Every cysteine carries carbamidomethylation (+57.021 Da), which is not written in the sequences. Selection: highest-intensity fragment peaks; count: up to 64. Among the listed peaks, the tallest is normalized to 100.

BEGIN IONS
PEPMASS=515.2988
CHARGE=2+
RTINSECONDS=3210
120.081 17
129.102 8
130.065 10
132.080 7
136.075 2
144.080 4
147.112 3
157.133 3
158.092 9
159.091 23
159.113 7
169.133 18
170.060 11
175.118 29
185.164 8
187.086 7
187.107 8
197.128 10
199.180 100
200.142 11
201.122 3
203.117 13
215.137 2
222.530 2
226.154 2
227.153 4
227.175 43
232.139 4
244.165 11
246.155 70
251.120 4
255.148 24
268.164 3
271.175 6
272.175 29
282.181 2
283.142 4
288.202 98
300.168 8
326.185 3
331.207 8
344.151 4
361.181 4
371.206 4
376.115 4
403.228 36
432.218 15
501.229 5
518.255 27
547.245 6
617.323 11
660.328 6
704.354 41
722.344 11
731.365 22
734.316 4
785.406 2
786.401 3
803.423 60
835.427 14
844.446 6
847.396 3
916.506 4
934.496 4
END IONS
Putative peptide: LIVSVN[Deamidated]DLR
Match confidence: high, 99%
Alternatives: none in contention
Explained intensity: 53%; Bond coverage: 8 of 8; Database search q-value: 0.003; Protein match: DNA replication licensing factor MCM3 (Mcm3, P25206); Residues: 47-55; Species: Mus musculus
Ion assignments: 175.118 [y1+] | 288.202 [y2+] | 403.228 [y3+] | 518.255 [y4+] | 617.323 [y5+] | 704.354 [y6+] | 803.423 [y7+] | 916.506 [y8+] | 227.175 [b2+] | 158.092 [y1-NH3+] | 271.175 [y2-NH3+] | 501.229 [y4-NH3+] | 251.120 [y4-NH3++] | 785.406 [y7-H2O+] | 786.401 [y7-NH3+] | 199.180 [a2+] | 159.113 [int. VS-CO] | 187.107 [int. VS]

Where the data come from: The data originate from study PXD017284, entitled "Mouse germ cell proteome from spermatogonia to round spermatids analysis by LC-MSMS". Material from Mus musculus was analysed. Sample details: material: male germ cells; fraction: fraction 2. Protein digestion was performed with trypsin. Peptides were fragmented with HCD and the spectra were recorded on Q Exactive HF.